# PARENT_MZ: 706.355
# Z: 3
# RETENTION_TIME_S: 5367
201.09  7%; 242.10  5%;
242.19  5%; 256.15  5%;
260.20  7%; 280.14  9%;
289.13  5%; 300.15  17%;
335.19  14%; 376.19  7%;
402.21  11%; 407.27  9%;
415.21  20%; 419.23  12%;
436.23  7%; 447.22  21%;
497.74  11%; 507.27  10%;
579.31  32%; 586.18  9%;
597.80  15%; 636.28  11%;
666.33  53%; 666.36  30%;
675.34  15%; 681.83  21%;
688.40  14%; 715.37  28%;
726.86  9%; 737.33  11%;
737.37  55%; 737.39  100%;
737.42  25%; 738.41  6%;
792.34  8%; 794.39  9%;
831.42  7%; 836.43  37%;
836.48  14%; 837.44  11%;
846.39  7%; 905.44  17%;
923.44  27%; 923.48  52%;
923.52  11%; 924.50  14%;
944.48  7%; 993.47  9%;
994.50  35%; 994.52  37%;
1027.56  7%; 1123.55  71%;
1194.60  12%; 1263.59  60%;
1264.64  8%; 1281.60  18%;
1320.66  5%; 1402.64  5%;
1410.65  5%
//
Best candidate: AAHAGVSLSEAEASVASPFTSK, probability 99%
Bonds covered: 12 of 21 | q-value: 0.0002 | Observed mass: 2116.043 Da | Stretches of unproven order: A1-H3, A4-V6, S7-L8, S9-E10, P18-F19, T20-K22
Ion assignments: 280.14: b3, 335.19: y3, 497.74: b11++, 507.27: b6, 579.31: y5, 597.80: b13++, 666.36: y6, 681.83: b15-H2O++, 737.39: y7, 905.44: b10-H2O, 923.44: b10, 923.48: y9, 994.50: b11, 994.52: y10, 1123.55: b12, 1194.60: y12, 1263.59: b14-H2O, 1281.60: b14, 1410.65: y14

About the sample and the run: The sample was prepared from Fasciola hepatica. Sample details: material: extracellular vesicles from excretory-secretory products; time: adult stage, 5 h culture; extract: gravity flow dialysis isolation. Cleavage enzyme: trypsin.